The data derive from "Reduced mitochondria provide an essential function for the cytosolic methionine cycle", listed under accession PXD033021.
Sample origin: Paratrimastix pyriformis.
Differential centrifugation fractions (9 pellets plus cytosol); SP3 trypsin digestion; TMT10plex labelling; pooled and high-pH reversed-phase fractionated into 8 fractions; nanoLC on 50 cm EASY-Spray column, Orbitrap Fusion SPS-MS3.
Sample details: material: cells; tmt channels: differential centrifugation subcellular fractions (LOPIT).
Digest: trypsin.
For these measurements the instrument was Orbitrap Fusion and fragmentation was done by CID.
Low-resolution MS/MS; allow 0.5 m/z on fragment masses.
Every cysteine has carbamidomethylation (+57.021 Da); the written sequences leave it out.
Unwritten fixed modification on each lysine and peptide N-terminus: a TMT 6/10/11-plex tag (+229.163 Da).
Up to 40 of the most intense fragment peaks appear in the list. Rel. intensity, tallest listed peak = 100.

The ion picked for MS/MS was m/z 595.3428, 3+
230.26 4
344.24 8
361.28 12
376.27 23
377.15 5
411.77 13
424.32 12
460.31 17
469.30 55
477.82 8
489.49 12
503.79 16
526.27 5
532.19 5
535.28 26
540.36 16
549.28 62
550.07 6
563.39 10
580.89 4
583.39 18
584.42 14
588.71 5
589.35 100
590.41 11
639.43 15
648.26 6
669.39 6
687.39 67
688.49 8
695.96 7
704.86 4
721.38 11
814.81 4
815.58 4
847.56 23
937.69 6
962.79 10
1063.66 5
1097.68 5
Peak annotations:
  376.27 y1
  489.49 y2
  687.39 y4
  344.24 y4^2
  847.56 y5
  424.32 y5^2
  1063.66 y7
  532.19 y7^2
  361.28 b5^2
  411.77 b6^2
  937.69 b7
  469.30 b7^2
  1097.68 b8
  549.28 b8^2
  648.26 b10^2
  704.86 b11^2
  669.39 y4-H2O
  460.31 b7-H2O^2
  540.36 b8-H2O^2
  639.43 b10-H2O^2
  695.96 b11-H2O^2
  721.38 b5 or y11^2
  589.35 parent-H2O^3
  377.15 y1 iso1
  688.49 y4 iso1
Possible identities:
1. IIGAHTDCPTLK (very high, 99%)
Modified residues: only the fixed ones | Explained intensity: 78% | Cleavages seen: 6 of 11 | Species: Paratrimastix pyriformis | Neutral mass: 1783.007 Da | Order not shown by the fragments: I1-H5, P9-T10